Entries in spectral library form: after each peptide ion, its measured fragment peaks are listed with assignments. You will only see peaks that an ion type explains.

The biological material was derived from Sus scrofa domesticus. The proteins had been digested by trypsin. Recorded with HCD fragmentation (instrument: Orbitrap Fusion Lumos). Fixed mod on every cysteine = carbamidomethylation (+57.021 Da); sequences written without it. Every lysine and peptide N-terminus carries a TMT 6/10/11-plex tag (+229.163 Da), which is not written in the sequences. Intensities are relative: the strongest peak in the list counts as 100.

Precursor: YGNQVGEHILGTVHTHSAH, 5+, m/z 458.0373
110.071 100 imm(H)
136.076 11 imm(Y)
156.077 56 y1
223.155 16 HI-CO internal
227.114 11 y2
230.170 85 tag ion
239.114 14 HT internal
251.150 12 HI internal
306.119 23 GEH-H2O internal
314.146 14 y3
324.130 43 GEH internal
365.239 19 a1
393.233 39 b1
437.214 11 GEHI internal
450.255 47 b2
451.204 13 y4
536.303 10 a3
552.251 14 y5
564.298 30 b3
675.329 17 b4-NH3
689.310 8 y6
692.355 14 b4
Confidence: confident, 99%